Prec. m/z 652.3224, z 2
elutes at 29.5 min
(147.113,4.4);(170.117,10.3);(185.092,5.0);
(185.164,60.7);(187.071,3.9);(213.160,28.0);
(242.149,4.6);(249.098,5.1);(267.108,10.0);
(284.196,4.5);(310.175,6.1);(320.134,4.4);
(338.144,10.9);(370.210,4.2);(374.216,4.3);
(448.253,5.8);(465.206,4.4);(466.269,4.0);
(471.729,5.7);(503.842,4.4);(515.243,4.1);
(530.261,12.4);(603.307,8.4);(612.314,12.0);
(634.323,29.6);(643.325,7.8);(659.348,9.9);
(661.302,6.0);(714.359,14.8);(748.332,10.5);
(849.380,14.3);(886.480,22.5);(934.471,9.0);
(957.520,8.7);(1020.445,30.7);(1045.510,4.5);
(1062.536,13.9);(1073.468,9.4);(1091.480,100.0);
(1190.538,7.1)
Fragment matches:
147.113 → y1+
185.164 → a2+
213.160 → b2+
284.196 → b3+
310.175 → y2+
530.261 → y4+
661.302 → y5+
748.332 → y6+
849.380 → y7+
1020.445 → y9+
1073.468 → y10-H2O+
1091.480 → y10+
1190.538 → y11+
Match: LVAGNTSMGYYK
Probability correct: 0.99
Modified residues: none
Calculated mass: 1302.6278 Da
Explained intensity: 56%
Backbone bonds with an ion: 9 of 11
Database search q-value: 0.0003
Measured neutral mass: 1302.630 Da
Residues whose order the peaks leave open: G4-N5, G9-Y10
Another precursor seems to contribute: LQQFQGAVDAAR (2+, m/z 652.34): b2+ 242.149, b3+ 370.210, y7+ 659.348, y9+ 934.471, y10+ 1062.536

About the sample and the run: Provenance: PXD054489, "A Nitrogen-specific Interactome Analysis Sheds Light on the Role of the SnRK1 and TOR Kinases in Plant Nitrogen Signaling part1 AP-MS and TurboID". The sample material stems from Arabidopsis thaliana. The study maps nitrogen-dependent interactomes of the SnRK1 and TOR kinase complexes in Arabidopsis PSB-D cell suspension cultures. Bait fusions were analysed by GSrhino affinity purification or TurboID proximity labeling, in triplicate, under 48 h nitrogen starvation or after 1 mM KNO3 repletion (15 min or 1 h), with wild-type or GFP-TurboID negative controls. Sample details: strain: PSB-D cell culture; material: cell suspension culture cells. The protein sample was treated with trypsin for digestion. Which instrument? Q Exactive.